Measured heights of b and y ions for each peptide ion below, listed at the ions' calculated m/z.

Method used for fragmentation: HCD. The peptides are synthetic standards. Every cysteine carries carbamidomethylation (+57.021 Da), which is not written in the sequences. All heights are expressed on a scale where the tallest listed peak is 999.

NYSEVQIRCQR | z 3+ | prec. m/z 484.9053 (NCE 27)
ion 175.12: 10 y1
ion 278.11: 60 b2
ion 366.70: 20 y5 2+
ion 430.73: 60 y6 2+
ion 480.26: 150 y7 2+
ion 544.79: 230 y8 2+
ion 588.30: 999 y9 2+
ion 669.83: 110 y10 2+

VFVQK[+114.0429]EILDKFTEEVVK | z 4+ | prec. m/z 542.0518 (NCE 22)
ion 147.11: 20 y1
ion 247.14: 240 b2
ion 346.21: 50 b3
ion 358.71: 30 b5 2+
ion 403.22: 10 y10 3+
ion 423.23: 60 b6 2+
ion 426.23: 10 y7 2+
ion 440.92: 30 y11 3+
ion 474.27: 60 b4
ion 479.77: 80 b7 2+
ion 490.28: 20 y8 2+
ion 536.31: 20 b8 2+
ion 547.79: 110 y9 2+
ion 564.65: 140 y13 3+
ion 603.33: 30 y5
ion 604.33: 549 y10 2+
ion 607.33: 100 y14 3+
ion 640.35: 979 y15 3+
ion 640.68: 999 b15 3+
ion 660.87: 290 y11 2+
ion 689.38: 390 y16 3+
ion 704.38: 20 y6
ion 725.40: 100 y12 2+
ion 845.45: 60 b6
ion 846.46: 70 y13 2+
ion 851.45: 60 y7
ion 910.49: 20 y14 2+
ion 910.98: 20 b14 2+

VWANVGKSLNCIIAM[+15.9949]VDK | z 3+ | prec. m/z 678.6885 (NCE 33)
ion 147.11: 250 y1
ion 262.14: 280 y2
ion 286.15: 999 b2
ion 357.19: 130 b3
ion 361.21: 160 y3
ion 471.24: 130 b4
ion 508.24: 190 y4
ion 570.30: 90 b5
ion 579.28: 480 y5
ion 615.31: 30 b11 2+
ion 640.32: 50 y11 2+
ion 692.36: 629 y6
ion 704.37: 90 y12 2+
ion 732.88: 360 y13 2+
ion 782.42: 160 y14 2+
ion 805.45: 250 y7
ion 837.43: 30 b15 2+
ion 839.44: 210 y15 2+
ion 874.96: 669 y16 2+
ion 965.48: 180 y8
ion 967.99: 60 y17 2+
ion 1079.52: 170 y9
ion 1192.61: 100 y10
ion 1279.64: 260 y11
ion 1464.75: 60 y13

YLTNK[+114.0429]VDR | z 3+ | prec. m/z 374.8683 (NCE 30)
ion 175.12: 539 y1
ion 277.15: 190 b2
ion 290.15: 689 y2
ion 316.18: 100 y4 2+
ion 373.20: 90 y5 2+
ion 378.20: 60 b3
ion 389.21: 999 y3
ion 423.73: 100 y6 2+
ion 480.27: 20 y7 2+
ion 492.25: 20 b4
ion 631.35: 370 y4
ion 745.40: 260 y5
ion 846.44: 110 y6